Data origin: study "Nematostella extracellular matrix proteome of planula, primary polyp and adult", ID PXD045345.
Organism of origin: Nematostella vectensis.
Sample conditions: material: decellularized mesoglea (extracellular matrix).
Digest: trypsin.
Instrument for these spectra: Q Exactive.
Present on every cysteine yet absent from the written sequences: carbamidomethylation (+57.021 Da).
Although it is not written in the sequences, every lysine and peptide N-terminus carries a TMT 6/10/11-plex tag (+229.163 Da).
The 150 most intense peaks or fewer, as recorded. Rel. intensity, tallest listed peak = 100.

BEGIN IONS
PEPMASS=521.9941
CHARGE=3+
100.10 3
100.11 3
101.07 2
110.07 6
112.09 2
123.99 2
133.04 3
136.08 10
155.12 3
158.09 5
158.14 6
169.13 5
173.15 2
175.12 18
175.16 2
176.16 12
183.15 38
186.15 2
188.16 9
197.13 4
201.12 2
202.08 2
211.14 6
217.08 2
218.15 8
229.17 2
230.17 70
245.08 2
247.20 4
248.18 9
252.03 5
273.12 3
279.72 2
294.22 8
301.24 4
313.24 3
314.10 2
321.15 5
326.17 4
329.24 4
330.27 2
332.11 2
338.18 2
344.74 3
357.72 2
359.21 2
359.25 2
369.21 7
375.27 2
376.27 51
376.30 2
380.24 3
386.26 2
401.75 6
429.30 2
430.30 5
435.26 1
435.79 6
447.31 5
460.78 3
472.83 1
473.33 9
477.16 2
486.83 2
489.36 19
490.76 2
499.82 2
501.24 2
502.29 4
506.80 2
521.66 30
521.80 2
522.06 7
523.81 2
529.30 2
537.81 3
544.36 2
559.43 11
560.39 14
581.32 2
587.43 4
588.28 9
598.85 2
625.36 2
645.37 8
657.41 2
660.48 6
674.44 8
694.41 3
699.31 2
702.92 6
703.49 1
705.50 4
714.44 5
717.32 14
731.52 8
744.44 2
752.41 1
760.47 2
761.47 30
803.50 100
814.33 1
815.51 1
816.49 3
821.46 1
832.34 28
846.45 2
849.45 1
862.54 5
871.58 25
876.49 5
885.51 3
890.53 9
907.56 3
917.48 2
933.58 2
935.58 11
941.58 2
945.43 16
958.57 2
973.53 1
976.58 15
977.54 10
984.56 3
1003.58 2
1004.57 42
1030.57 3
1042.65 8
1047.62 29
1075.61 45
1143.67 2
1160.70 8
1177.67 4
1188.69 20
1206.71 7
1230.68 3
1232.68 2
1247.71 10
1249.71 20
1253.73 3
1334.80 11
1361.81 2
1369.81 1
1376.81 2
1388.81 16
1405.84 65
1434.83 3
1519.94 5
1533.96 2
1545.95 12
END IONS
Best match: KTDSNAIK
Assignment confidence: 0.99
Competing matches: none close
Monoisotopic mass: 1562.9600 Da
Mass error: +0.3 ppm
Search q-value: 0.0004
Neutral mass: 1562.960 Da
Peak identities:
230.17  tag ion
273.12  internal-SNA
294.22  b1(2+)
344.74  b2(2+)
359.25  y1-NH3
376.27  y1
489.36  y2
529.30  b6-H2O(2+)
559.43  a1
560.39  y3
587.43  b1
657.41  y4-NH3
660.48  a2
674.44  y4
744.44  y5-NH3
761.47  y5
803.50  b3
862.54  a4
876.49  y6
890.53  b4
976.58  a5
977.54  y7
1004.57  b5
1047.62  a6
1075.61  b6
1160.70  a7
1188.69  b7